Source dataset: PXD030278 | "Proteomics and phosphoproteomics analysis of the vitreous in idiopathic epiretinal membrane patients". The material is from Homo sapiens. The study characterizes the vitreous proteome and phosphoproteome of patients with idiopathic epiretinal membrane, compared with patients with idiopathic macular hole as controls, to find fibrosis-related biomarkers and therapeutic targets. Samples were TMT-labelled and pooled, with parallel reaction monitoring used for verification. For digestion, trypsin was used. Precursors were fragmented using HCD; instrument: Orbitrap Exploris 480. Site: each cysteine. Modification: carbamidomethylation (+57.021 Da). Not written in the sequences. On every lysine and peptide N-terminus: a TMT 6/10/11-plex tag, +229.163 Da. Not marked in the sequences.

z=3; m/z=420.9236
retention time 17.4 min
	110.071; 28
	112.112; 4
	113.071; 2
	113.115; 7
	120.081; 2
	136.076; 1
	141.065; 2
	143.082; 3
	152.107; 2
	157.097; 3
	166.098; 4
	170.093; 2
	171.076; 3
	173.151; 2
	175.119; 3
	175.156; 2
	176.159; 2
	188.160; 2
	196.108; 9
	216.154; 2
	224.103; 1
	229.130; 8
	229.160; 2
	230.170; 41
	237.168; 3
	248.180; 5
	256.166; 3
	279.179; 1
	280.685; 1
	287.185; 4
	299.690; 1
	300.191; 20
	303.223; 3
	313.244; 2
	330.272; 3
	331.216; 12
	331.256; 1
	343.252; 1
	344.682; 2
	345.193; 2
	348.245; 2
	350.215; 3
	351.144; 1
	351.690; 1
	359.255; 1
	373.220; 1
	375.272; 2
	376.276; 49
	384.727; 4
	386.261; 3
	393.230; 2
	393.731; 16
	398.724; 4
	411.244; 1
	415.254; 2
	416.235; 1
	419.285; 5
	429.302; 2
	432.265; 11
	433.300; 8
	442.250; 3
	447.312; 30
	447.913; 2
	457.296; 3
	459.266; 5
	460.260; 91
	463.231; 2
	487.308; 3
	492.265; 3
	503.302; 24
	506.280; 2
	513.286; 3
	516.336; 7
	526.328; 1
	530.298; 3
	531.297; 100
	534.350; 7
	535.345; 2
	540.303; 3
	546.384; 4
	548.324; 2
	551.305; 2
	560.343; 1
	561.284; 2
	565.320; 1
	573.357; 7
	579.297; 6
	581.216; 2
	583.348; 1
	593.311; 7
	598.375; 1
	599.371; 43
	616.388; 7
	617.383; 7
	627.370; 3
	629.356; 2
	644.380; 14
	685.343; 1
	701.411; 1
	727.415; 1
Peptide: EATLGSPK (confidence 75%); or ETALGSPK (confidence 15%)
Two adjacent residues could be the other way round.
Fragment annotation (top candidate):
intact tag	230.170
y2++	237.168
y3++	280.685
y4-H2O++	300.191
a1	331.216
y1	376.276
a3	503.302
b3-H2O	513.286
b3	531.297
y4-H2O	599.371
a4	616.388
y4	617.383
b4	644.380